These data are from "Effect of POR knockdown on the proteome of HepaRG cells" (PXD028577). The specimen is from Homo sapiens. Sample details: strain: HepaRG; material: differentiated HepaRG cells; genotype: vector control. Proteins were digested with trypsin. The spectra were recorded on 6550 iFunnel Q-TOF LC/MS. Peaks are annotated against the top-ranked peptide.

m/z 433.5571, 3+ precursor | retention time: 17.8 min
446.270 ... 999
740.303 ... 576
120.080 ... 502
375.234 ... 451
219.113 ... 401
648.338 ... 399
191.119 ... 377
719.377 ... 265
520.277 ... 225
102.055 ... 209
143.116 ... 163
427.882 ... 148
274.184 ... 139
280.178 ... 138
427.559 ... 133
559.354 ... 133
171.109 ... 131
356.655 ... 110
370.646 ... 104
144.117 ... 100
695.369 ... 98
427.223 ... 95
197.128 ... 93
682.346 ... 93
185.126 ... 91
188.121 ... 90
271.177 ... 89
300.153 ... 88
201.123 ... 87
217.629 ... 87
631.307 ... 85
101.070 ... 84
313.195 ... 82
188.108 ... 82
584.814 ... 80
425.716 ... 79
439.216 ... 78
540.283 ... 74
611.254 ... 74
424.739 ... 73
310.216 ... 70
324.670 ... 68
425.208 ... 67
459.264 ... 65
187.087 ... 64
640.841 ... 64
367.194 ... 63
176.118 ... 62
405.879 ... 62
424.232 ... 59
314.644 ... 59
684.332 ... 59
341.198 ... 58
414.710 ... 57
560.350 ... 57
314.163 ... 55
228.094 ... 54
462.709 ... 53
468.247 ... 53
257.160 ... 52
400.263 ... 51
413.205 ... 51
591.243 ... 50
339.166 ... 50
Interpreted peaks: 274.18 (y2), 375.23 (y3), 188.12 (y3++), 446.27 (y4), 559.35 (y5), 280.18 (y5++), 439.22 (b4), 611.25 (b6), 740.30 (b7), 462.71 (b9++), 257.16 (y2-NH3), 271.18 (y5-H2O++), 540.28 (y10-NH3++), 427.56 (precursor-H2O+++), 427.88 (precursor-NH3+++), 300.15 (int(GEL)), 102.06 (imm(E))
Leading candidate: MAHVDGELATVR (very high, 99%)
Matched intensity: 40%
Backbone bonds with an ion: 6 of 11
Protein match: 2-Hydroxyacid oxidase 1 (HAO1, Q9UJM8)
Location: 85-96
Taxon: Homo sapiens
Neutral mass: 1297.649 Da